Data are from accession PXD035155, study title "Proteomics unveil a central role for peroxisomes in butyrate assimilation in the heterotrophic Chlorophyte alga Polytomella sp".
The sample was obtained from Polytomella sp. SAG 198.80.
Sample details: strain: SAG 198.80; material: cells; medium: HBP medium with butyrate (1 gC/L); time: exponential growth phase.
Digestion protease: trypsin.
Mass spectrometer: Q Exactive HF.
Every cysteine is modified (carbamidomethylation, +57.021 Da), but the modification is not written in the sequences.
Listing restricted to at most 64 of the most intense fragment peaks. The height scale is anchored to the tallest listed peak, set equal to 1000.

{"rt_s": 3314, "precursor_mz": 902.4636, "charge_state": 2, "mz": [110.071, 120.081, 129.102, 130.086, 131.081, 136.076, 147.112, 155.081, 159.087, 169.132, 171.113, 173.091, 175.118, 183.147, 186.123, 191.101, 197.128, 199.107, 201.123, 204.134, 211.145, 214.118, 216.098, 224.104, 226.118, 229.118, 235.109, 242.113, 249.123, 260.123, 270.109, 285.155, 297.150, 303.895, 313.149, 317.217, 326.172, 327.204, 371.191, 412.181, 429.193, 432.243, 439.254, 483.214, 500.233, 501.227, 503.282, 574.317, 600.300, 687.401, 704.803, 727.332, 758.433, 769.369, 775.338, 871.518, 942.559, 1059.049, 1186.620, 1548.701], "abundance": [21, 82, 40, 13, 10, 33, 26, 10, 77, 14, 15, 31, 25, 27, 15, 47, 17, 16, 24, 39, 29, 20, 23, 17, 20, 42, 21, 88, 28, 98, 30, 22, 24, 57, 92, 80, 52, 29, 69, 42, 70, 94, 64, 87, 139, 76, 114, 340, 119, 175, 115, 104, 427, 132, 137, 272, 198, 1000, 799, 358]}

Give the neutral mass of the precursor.
The neutral mass is 1802.913 Da, from (m/z − 1.00728) × 2.

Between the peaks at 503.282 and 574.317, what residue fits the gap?
gap=71.035; residue=alanine (A); residue mass=71.037

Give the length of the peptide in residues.
The peptide has 19 residues.

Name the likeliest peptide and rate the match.
SATASTVDEALAIAADIGK
P(correct): 90%

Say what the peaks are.
y12 at 1186.620 | y8 at 758.433 | y6 at 574.317 | y9 at 871.518 | y10 at 942.559 | y7 at 687.401 | b7-H2O at 600.300 | y5 at 503.282 | b3 at 260.123 | y4 at 432.243 | b4-H2O at 313.149 | b3-H2O at 242.113 | y3 at 317.217 | b6-H2O at 501.227 | internal DEAL at 429.193 | internal IAAD at 371.191 | internal DI at 229.118 | y1-H2O at 129.102 | y2 at 204.134 | internal AT at 173.091 | internal AIAA at 327.204 | y1 at 147.112 | internal TV at 201.123 | y2-H2O at 186.123 | internal IG at 171.113 | y1-NH3 at 130.086 | a2 at 131.081 | internal AT-H2O at 155.081

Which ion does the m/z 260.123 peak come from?
m/z 260.123 is due to b3, that is, the first 3 residues (SAT), charge 1+.

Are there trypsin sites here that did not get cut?
No, none.